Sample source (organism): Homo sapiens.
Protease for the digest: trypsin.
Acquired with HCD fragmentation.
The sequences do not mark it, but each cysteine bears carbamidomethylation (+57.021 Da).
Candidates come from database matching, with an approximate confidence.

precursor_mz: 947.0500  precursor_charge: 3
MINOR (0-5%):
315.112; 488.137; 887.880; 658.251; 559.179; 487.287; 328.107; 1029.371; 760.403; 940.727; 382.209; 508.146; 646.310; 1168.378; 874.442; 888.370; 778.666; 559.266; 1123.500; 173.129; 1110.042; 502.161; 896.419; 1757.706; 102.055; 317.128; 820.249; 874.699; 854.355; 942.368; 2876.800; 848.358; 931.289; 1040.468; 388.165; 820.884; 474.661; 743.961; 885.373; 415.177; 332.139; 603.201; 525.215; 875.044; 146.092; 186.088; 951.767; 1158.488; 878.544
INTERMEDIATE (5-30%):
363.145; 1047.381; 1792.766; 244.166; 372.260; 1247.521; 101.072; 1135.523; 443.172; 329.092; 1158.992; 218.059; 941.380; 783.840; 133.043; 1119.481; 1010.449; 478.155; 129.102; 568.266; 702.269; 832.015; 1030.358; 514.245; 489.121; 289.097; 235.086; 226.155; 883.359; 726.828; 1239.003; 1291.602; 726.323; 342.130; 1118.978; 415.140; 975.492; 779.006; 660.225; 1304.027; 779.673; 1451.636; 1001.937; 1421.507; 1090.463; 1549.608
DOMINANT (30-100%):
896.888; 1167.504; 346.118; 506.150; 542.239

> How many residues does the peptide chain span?
A total of 24 residues.

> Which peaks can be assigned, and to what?
y_2 at 244.166, y_3 at 372.260, y_4 at 487.287, y_6 at 760.403, y_7 at 874.442, y_8 at 975.492, y_9 at 1135.523, y_9²⁺ at 568.266, y_11 at 1291.602, y_11²⁺ at 646.310, y_12 at 1451.636, y_12²⁺ at 726.323, y_13²⁺ at 783.840, y_14²⁺ at 848.358, y_15 at 1792.766, y_15²⁺ at 896.888, y_17²⁺ at 1010.449, y_18²⁺ at 1090.463, y_19²⁺ at 1118.978, y_20²⁺ at 1167.504, y_21²⁺ at 1247.521, y_21³⁺ at 832.015, y_22³⁺ at 874.699, b_2 at 218.059, b_3 at 346.118, b_4 at 506.150, b_5 at 603.201, b_6 at 660.225, b_7 at 820.249, b_9 at 1047.381, y_1-H2O at 129.102, y_2-H2O at 226.155, y_15-H2O²⁺ at 887.880, y_15-NH3²⁺ at 888.370, y_17-NH3²⁺ at 1001.937, y_20-H2O²⁺ at 1158.488, y_20-NH3²⁺ at 1158.992, y_21-NH3²⁺ at 1239.003, b_3-H2O at 328.107, b_3-NH3 at 329.092, b_4-H2O at 488.137, b_4-NH3 at 489.121, b_8-NH3 at 931.289, b_9-H2O at 1029.371, b_9-NH3 at 1030.358, a_1 at 133.043, a_4 at 478.155, parent-NH3³⁺ at 941.380, internal GQ at 186.088, internal QC at 289.097, internal CPG at 315.112, internal CGV at 317.128, internal PED at 342.130, internal CQV at 388.165, internal GQCP at 443.172, internal PEDC at 502.161, internal PGCQV at 542.239, internal PEDCG at 559.179, internal PEDCGV at 658.251, Imm-Q at 101.072, Imm-E at 102.055, y_12²⁺ 13C at 726.828, y_19²⁺ 13C at 1119.481

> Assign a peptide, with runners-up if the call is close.
CGQCPGCQVPEDCGVCTNCLDKPK
Chance of being right: 0.99